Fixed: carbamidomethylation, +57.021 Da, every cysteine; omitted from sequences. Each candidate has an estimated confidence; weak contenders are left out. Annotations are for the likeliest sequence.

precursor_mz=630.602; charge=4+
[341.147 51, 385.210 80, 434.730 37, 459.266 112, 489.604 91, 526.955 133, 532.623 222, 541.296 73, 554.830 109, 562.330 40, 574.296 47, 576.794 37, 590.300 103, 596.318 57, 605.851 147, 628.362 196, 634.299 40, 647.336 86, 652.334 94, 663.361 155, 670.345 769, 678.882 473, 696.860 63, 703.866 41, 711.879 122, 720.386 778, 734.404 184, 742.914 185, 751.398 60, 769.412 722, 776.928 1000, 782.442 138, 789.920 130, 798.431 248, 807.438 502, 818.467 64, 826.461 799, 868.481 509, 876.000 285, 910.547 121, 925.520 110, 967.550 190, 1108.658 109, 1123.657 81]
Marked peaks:
m/z 782.442: y7+
m/z 910.547: y8+
m/z 1123.657: y11+
m/z 562.330: y11++
m/z 605.851: y12++
m/z 663.361: y13++
m/z 720.386: y14++
m/z 776.928: y15++
m/z 826.461: y16++
m/z 876.000: y17++
m/z 925.520: y18++
m/z 541.296: b5+
m/z 670.345: b6+
m/z 769.412: b7+
m/z 385.210: b7++
m/z 868.481: b8+
m/z 967.550: b9+
m/z 711.879: y14-NH3++
m/z 652.334: b6-H2O+
m/z 751.398: b7-H2O+
Likeliest peptide: KDSPLEVVVLNDSGGVKNASHLLK - very likely
PTMs: none
Chemical formula: C110H187N31O36
Calculated monoisotopic mass: 2518.3755 Da
Backbone bonds with an ion: 11 of 23
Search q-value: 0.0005
Observed mass: 2518.379 Da
Residues whose order the peaks leave open: K1-L5, G14-V16, N18-K24

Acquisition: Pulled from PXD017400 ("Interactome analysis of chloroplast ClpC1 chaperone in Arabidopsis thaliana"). The sample analysed here came from Arabidopsis thaliana. Sample conditions: material: rosette leaf, StrepTactin affinity eluate. Proteolysis: trypsin. Analysis was carried out on Q Exactive.